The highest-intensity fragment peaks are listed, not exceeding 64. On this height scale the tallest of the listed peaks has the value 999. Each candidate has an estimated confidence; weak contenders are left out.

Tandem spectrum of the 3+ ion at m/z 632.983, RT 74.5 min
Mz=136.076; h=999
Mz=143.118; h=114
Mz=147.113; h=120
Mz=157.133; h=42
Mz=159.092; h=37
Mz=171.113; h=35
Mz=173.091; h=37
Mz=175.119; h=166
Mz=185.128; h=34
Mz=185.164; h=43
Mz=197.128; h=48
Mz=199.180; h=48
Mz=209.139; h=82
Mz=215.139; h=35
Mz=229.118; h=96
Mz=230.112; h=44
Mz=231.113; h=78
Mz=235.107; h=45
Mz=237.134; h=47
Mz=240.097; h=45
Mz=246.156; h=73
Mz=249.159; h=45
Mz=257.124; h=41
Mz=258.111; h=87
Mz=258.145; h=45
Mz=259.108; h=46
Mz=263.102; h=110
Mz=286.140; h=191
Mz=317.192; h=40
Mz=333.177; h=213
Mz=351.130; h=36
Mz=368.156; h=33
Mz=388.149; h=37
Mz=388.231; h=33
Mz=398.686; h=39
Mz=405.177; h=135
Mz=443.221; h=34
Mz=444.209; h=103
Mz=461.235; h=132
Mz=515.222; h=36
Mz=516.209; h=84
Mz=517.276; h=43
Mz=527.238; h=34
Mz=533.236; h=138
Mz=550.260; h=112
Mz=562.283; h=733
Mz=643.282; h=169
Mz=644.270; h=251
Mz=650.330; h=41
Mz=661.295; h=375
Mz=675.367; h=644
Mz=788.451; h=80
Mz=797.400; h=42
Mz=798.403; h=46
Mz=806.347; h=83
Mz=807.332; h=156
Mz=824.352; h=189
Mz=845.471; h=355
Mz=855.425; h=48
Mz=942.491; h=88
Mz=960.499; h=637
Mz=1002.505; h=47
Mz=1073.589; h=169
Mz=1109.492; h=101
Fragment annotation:
y1 +K 147.11
y3 +GE 333.18
y4 +Q 461.24
y5 +T 562.28
y6 +I 675.37
y7 +L 788.45
y8 +G 845.47
y9 +D 960.50
y10 +L 1073.59
b3 +QFE 405.18
b4 +Q 533.24
b5 +Q 661.30
b6 +Y 824.35
b9 +LDG 1109.49
y2-H2O 258.15
y4-H2O 443.22
y4-NH3 444.21
y9-H2O 942.49
b2-NH3 259.11
b3-NH3 388.15
b4-H2O 515.22
b4-NH3 516.21
b5-H2O 643.28
b5-NH3 644.27
b6-H2O 806.35
b6-NH3 807.33
int(GL-CO) 143.12
int(GL) 171.11
int(IT-H2O) 197.13
int(IT) 215.14
int(LD) 229.12
int(TQ) 230.11
int(EQ-H2O) 240.10
int(QQ) 257.12
int(EQ) 258.11
int(LDG) 286.14
Y immonium 136.08
Best hit: QFEQQYLDGLITQGEK
How sure: 0.99
Modifications: none; Elemental formula: C84H129N21O29; Calculated mass: 1895.9265 Da; Matched intensity: 82%; Cleavages seen: 12 of 15; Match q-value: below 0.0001; Observed mass: 1895.927 Da; Order taken from the database: Q1-E3, G14-E15

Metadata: The sample was prepared from Paracoccus denitrificans SD1. Sample details: material: cells. The digest was prepared with trypsin. Which instrument and fragmentation? Orbitrap Exploris 480 and HCD.